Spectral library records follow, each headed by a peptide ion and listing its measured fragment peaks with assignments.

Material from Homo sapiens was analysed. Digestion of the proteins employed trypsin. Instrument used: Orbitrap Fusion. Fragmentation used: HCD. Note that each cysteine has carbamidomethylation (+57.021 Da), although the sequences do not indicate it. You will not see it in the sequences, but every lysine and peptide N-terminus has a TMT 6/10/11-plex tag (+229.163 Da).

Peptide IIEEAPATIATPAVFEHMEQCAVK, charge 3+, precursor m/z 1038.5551
110.071	11	H immonium
169.097	14	int AP
173.454	12	?
230.170	23	cleaved tag
252.134	20	int PAT-H2O
270.145	15	int PAT
343.254	21	b1
376.275	42	y1
456.339	13	b2
475.343	12	y2
518.796	15	?
527.803	14	?
546.382	15	y3
575.339	22	?
585.382	19	b3
616.310	22	y8++
670.386	10	?
681.337	9	int PAVFEH
706.413	28	y4
714.424	40	b4
785.461	100	b5
834.471	22	y5
887.947	29	y13++
953.551	23	b7
963.514	46	y6
1010.554	16	b17++
1032.549	12	p-H2O+++
1036.588	20	b8-H2O
1054.598	41	b8
1094.553	50	y7
1140.588	9	b19++
1149.680	11	b9-H2O
1167.681	18	b9
1231.613	40	y8
1238.719	29	b10
1321.768	11	b11-H2O
1339.767	42	b11
1360.651	18	y9
1507.712	23	y10
1774.882	37	y13
Reliability: confident

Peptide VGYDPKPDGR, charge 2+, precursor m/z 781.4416
173.452	3	?
173.461	14	?
175.119	5	y1
230.170	19	cleaved tag
232.140	45	y2
248.181	3	?
301.243	6	a1
329.238	9	b1
386.261	5	b2
440.759	3	?
444.220	4	y4
449.769	15	y6++
455.318	3	int PK
549.324	3	b3
592.366	3	?
664.351	88	b4
665.876	5	b8++
667.400	12	int DPKP
703.393	7	?
741.404	3	?
742.426	4	?
751.424	4	?
772.428	5	?
772.930	15	p-NH3++
776.076	3	?
790.468	3	?
880.514	4	y6-H2O
881.508	9	y6-NH3
898.531	100	y6
1093.060	5	?
1094.063	5	?
1094.558	8	?
1118.659	3	b6
1233.644	7	y9
1330.742	19	b8
1333.716	3	?
1387.731	3	?
1403.746	3	?
1404.745	10	?
1405.749	12	?
Reliability: confident

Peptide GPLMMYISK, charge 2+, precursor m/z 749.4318
110.071	10	?
120.080	6	?
136.075	7	Y immonium
173.457	42	?
188.159	6	?
230.170	66	cleaved tag
248.180	8	?
259.195	8	a1
276.064	6	?
287.191	23	b1
376.275	29	y1
463.308	33	y2
469.334	12	a3
473.328	13	?
497.328	17	b3
498.286	6	?
576.392	20	y3
600.377	11	a4
628.371	29	b4
658.395	5	?
700.455	7	?
738.443	5	?
739.458	31	y4
740.433	8	p-H2O++
744.113	21	?
744.447	27	?
758.396	5	?
759.409	32	b5
870.495	31	y5
894.474	8	a6
922.472	28	b6
1001.536	17	y6
1035.557	22	b7
1122.591	8	b8
1140.604	6	?
1211.676	22	y8
1268.696	19	?
1269.698	20	?
1339.733	39	?
1340.731	100	?
Reliability: confident

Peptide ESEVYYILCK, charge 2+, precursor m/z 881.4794
136.076	7	Y immonium
173.458	21	?
230.170	89	cleaved tag
248.180	6	?
331.218	19	a1
359.213	47	b1
376.275	44	y1
418.250	6	a2
446.245	19	b2
536.306	66	y2
547.293	20	a3
575.288	87	b3
646.361	17	a4
649.391	81	y3
674.356	80	b4
758.385	7	?
762.475	52	y4
809.426	14	a5
835.973	7	?
837.420	93	b5
871.469	6	?
872.474	25	p-H2O++
925.539	57	y5
972.488	17	a6
1000.483	100	b6
1085.567	6	a7
1088.602	68	y6
1113.568	70	b7
1187.669	32	y7
1207.608	6	?
1226.650	38	b8
1316.711	14	y8
1386.685	13	b9
1403.744	38	y9
1405.705	6	?
1417.750	6	?
1532.784	17	?
1603.827	36	?
1604.825	67	?
1605.825	73	?
Reliability: confident

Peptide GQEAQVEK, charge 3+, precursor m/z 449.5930
101.071	8	Q immonium
101.115	5	?
102.055	8	E immonium
110.071	11	?
173.459	9	?
175.119	7	?
183.113	9	?
200.103	3	int AQ
230.170	21	cleaved tag
244.157	9	y2-H2O++
248.181	19	?
272.650	7	?
287.191	5	b1
308.168	5	?
355.181	4	?
357.721	4	y4-H2O++
359.213	3	?
376.276	48	y1
387.255	5	a2
398.223	3	b2-NH3
415.250	34	b2
428.939	6	?
473.329	7	?
487.308	14	y2-H2O
497.276	3	?
504.316	3	?
505.318	80	y2
516.298	16	a3
543.292	4	?
544.293	100	b3
564.850	4	?
587.336	11	a4
595.864	4	?
604.387	47	y3
609.875	6	?
615.330	47	b4
632.357	7	?
715.417	17	y4-NH3
732.446	9	y4
743.388	41	b5
Reliability: confident